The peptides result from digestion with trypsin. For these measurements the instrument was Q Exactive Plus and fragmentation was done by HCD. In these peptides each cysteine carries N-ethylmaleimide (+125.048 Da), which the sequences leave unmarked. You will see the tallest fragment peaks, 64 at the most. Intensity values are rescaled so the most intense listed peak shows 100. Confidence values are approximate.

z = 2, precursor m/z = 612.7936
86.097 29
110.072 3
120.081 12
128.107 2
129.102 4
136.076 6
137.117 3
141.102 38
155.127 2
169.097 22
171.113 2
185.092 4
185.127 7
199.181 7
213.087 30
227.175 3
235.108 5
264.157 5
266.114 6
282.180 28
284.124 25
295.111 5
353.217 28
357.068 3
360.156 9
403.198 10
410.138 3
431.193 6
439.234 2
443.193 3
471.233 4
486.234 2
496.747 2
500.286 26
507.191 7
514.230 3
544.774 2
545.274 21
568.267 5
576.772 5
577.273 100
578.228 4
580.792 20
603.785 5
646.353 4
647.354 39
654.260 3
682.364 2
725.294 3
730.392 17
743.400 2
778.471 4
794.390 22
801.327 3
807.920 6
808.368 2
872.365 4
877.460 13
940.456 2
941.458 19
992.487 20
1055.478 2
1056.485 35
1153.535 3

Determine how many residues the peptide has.
10 residues in total.

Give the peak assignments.
y9 2+	577.273
y5	647.354
a2	141.102
y8	1056.485
int. PD	213.087
y2	282.180
y3	353.217
y4	500.286
b3	284.124
b2	169.097
y6	794.390
y9-CH4SO 2+	545.274
y8-CH4SO	992.487
parent-CH4SO 2+	580.792
y7	941.458
y6-CH4SO	730.392
y7-CH4SO	877.460
immonium F	120.081
a4	403.198
int. PDF	360.156
y1	185.127
int. PDFM[+15.9949]	507.191
b4	431.193
b3-H2O	266.114
y9-H2O 2+	568.267
parent-H2O 2+	603.785
int. FM[+15.9949]	295.111
y7 2+	471.233
int. PD-CO	185.092
b5	578.228
b7	872.365
y9	1153.535
int. DFM[+15.9949]	410.138
int. PDFM[+15.9949]F	654.260
int. PDFM[+15.9949]FF	801.327
b5-CH4SO	514.230
b6	725.294
y7-CH4SO 2+	439.234
b7-CH4SO	808.368

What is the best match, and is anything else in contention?
1) APDFM[+15.9949]FFAPR[+10.0083] (very strong, 99%)

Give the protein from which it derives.
Moesin/ezrin/radixin homolog 1 (Moe, P46150), residues 265 to 274 (not unique: other genes encoding it, 1).

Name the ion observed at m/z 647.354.
The ion observed at m/z 647.354 is y5. It represents the last 5 residues (FFAPR), charge 1+.

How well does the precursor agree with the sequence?
m/z (calc) = 612.7909; error = +4.4 ppm.

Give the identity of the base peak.
At m/z 577.273: y9 2+, corresponding to the last 9 residues (PDFMFFAPR), charge 2+.